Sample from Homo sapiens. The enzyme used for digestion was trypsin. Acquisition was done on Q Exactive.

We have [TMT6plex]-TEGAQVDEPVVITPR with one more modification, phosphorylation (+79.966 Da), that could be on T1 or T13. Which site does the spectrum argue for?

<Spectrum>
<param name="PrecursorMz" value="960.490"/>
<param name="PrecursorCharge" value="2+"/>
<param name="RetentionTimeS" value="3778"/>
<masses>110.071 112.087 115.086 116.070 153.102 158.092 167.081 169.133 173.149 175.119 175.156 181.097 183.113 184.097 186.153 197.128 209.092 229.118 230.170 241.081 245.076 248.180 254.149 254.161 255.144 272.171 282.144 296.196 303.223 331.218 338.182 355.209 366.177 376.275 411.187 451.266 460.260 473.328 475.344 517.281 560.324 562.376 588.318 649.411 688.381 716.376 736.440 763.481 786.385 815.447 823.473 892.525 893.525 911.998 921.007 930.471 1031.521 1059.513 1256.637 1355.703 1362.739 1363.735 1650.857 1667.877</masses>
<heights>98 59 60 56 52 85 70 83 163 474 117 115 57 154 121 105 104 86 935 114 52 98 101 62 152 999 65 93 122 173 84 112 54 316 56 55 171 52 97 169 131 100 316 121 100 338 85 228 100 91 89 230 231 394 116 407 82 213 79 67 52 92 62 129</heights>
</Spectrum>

The modified site is T13, giving [TMT6plex]-TEGAQVDEPVVIT[Phospho]PR. b4 at 588.318, b5 at 716.376 and b7 at 930.471 can be matched with the modification on T13, but not with it on T1.

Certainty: very high
Peak identities: 112.087 -> R-17 immonium, 158.092 -> y1-17, 169.133 -> int. PV-28, 175.119 -> y1, 197.128 -> int. PV, 230.170 -> whole tag, 245.076 -> int. DE, 254.161 -> y2-18, 255.144 -> y2-17, 272.171 -> y2, 296.196 -> int. PVV, 303.223 -> a1, 331.218 -> b1, 355.209 -> y3-98, 460.260 -> b2, 517.281 -> b3, 560.324 -> a4, 588.318 -> b4, 688.381 -> a5, 716.376 -> b5, 763.481 -> y7-98, 815.447 -> b6, 892.525 -> y8-98, 893.525 -> y8-98 M+1, 930.471 -> b7, 1031.521 -> a8, 1059.513 -> b8, 1362.739 -> y13-98